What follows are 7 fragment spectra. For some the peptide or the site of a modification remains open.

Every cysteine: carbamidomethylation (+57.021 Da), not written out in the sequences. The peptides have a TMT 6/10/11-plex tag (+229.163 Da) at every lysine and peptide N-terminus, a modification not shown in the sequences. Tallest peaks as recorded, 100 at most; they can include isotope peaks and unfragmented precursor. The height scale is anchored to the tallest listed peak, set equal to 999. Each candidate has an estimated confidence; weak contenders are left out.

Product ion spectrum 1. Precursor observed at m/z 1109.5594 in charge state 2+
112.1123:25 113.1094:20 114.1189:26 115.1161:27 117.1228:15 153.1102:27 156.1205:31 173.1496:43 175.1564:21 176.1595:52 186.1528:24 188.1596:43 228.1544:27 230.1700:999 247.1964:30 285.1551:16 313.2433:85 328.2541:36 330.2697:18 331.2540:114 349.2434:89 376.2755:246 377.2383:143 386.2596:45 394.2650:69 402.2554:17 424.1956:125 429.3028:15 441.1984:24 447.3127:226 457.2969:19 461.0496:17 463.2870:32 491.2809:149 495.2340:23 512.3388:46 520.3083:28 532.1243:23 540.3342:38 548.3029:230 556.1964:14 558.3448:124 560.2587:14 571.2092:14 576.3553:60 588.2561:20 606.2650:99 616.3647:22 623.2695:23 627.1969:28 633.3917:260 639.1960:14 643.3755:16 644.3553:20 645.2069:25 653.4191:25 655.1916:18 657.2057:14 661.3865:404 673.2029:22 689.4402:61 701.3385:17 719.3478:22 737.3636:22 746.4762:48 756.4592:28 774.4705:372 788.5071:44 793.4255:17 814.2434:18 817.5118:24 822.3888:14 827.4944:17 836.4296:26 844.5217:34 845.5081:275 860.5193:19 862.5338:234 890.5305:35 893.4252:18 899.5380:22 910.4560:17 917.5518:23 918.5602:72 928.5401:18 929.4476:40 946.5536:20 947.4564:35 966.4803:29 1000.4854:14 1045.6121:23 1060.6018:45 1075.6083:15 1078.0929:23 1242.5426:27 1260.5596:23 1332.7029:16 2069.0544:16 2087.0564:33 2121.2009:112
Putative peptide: no reliable match

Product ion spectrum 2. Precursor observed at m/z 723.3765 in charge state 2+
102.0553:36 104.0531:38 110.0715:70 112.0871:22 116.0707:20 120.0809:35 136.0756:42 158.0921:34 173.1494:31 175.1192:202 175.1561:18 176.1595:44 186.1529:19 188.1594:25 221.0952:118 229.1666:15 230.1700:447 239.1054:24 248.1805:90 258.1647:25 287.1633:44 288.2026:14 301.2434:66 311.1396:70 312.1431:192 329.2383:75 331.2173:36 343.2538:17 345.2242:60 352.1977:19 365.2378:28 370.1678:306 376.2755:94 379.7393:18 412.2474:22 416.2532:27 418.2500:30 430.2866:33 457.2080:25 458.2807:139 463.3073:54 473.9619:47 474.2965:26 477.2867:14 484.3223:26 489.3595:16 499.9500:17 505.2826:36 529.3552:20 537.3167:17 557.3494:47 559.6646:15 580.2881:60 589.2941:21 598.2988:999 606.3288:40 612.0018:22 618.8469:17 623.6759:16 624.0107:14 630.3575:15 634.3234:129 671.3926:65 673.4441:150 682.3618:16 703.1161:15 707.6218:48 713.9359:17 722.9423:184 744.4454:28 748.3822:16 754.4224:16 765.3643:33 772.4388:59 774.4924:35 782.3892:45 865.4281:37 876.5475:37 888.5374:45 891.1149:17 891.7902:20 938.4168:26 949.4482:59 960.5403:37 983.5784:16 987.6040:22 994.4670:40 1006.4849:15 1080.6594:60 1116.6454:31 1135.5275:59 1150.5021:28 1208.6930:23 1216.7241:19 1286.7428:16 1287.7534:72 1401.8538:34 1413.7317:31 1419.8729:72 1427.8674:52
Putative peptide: no peptide assigned

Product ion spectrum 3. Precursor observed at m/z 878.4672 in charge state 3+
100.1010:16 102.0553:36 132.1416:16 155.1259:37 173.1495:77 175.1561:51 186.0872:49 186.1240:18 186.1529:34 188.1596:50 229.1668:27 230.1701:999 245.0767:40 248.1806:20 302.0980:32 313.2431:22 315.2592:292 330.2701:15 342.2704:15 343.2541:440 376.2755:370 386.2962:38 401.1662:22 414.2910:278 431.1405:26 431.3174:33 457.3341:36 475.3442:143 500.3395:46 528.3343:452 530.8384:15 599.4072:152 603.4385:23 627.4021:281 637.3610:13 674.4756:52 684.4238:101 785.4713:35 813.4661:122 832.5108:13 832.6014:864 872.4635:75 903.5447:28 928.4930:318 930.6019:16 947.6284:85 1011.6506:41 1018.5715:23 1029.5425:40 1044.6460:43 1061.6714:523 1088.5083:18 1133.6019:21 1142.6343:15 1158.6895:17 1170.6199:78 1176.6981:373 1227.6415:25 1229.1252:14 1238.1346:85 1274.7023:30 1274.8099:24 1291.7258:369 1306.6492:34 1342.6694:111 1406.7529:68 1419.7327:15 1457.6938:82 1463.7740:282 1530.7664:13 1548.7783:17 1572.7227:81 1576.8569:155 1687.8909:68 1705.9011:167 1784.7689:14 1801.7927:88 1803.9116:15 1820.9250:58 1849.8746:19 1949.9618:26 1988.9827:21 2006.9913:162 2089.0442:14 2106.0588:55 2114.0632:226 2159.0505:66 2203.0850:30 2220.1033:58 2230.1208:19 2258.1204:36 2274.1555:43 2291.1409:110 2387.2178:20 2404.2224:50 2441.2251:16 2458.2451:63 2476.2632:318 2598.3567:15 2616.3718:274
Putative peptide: unidentified

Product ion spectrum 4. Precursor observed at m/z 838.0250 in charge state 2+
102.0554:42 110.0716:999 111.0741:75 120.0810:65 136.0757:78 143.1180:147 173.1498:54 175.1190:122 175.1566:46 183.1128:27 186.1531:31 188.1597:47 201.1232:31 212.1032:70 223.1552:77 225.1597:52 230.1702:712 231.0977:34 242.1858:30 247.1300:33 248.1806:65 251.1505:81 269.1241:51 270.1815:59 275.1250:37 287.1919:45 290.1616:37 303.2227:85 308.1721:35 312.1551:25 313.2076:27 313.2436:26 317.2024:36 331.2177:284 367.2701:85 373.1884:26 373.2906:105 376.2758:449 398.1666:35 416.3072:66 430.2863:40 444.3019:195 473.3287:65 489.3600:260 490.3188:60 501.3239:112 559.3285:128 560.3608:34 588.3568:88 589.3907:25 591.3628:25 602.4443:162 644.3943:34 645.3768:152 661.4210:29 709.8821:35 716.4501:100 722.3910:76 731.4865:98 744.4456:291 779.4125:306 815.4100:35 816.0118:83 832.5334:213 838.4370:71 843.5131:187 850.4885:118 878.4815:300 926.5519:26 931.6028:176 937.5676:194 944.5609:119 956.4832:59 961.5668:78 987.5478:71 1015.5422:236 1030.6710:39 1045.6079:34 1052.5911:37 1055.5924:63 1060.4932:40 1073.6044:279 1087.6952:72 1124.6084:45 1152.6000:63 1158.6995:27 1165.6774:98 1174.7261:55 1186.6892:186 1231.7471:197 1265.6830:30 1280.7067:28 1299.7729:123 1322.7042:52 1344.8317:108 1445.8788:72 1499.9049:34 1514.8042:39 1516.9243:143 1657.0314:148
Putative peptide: TLDSATRVLLK
Certainty: very low, 30%
Runners-up: nothing close
Interpreted peaks: 376.2758 (y1 +K) | 489.3600 (y2 +L) | 602.4443 (y3 +L) | 1231.7471 (y9) | 1344.8317 (y10 +L) | 331.2177 (b1 +T) | 444.3019 (b2 +L) | 559.3285 (b3 +D) | 1073.6044 (b8) | 1186.6892 (b9 +L) | 1299.7729 (b10 +L) | 303.2227 (a1) | 416.3072 (a2) | 1158.6995 (a9) | 230.1702 (cleaved tag)

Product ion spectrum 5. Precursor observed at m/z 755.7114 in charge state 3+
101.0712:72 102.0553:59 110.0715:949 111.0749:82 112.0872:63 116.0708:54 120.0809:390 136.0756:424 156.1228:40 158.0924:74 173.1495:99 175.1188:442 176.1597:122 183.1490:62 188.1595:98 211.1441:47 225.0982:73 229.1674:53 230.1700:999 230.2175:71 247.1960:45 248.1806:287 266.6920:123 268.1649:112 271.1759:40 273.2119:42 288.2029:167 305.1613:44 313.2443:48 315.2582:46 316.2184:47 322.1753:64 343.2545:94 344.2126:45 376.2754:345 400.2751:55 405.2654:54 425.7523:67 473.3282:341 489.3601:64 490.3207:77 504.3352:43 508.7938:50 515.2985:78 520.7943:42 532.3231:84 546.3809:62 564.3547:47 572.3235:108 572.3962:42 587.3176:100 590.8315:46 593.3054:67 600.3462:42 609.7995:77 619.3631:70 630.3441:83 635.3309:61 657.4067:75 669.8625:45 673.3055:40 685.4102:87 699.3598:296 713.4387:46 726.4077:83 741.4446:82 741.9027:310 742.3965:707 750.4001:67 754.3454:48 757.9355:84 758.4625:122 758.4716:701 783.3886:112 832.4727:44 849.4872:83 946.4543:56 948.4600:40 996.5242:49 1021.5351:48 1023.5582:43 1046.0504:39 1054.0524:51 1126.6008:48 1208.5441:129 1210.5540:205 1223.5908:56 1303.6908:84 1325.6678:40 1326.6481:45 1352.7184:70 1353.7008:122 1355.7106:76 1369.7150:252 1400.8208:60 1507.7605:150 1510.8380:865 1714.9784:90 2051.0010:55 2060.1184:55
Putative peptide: unknown

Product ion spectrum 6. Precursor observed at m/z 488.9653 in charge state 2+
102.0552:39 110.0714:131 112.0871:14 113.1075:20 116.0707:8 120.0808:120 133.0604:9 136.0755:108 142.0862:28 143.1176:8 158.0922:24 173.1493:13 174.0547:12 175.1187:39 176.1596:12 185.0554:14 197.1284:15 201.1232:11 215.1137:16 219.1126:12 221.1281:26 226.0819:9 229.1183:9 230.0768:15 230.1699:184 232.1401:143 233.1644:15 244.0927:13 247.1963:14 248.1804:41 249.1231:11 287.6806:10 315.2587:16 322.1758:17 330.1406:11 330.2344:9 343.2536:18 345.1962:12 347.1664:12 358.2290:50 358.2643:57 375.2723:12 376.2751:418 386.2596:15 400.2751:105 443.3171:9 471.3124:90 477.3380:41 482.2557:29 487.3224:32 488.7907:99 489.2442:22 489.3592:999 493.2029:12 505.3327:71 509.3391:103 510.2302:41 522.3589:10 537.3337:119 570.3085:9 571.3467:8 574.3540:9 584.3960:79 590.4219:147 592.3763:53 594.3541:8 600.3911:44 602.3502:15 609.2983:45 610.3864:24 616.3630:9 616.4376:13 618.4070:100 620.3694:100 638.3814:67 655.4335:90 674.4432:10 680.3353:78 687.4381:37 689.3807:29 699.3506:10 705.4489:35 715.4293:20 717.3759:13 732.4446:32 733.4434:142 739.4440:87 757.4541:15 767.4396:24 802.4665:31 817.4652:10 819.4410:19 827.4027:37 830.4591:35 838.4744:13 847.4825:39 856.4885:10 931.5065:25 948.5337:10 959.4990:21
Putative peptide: none found

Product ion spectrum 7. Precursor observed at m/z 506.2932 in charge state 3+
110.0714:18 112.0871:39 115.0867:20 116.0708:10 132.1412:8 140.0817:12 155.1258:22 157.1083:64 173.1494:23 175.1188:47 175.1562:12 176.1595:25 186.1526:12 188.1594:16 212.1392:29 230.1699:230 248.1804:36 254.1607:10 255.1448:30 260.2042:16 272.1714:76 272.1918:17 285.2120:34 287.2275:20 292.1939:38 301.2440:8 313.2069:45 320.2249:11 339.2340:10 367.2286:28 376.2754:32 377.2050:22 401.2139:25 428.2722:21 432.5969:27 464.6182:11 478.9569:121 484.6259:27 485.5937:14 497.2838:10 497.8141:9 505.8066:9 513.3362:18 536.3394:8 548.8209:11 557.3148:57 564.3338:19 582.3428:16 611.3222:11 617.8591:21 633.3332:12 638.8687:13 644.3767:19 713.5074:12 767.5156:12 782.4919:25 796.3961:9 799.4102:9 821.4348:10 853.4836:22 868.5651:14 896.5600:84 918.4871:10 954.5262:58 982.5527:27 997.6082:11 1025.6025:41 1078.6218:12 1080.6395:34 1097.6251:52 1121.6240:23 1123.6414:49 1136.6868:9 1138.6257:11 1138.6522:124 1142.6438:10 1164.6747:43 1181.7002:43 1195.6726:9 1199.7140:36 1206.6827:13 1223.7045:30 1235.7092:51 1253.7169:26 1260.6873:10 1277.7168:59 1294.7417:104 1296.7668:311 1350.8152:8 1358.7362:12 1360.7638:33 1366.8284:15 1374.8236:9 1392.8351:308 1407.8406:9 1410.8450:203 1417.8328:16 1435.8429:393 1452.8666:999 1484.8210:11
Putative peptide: M(ox)PKEERPR
Certainty: fairly high, 90%
Runners-up: nothing close
Calculated monoisotopic mass: 1515.8597 Da | Backbone bonds with an ion: 5 of 7
Interpreted peaks: 175.1188 (y1 +R) | 272.1714 (y2 +P) | 428.2722 (y3 +R) | 557.3148 (y4 +E) | 377.2050 (b1 +M(ox)) | 157.1083 (y1-H2O) | 254.1607 (y2-H2O) | 255.1448 (y2-NH3) | 1025.6025 (y6-H2O) | 1123.6414 (y7-NH3) | 767.5156 (b3-CH4SO) | 896.5600 (b4-CH4SO) | 1181.7002 (b6-CH4SO) | 112.0871 (imm R-NH3) | 230.1699 (cleaved tag)

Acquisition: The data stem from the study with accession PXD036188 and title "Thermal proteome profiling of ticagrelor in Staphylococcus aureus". Taxon: Staphylococcus aureus. The proteins had been digested by trypsin. Instrument for these spectra: Q Exactive.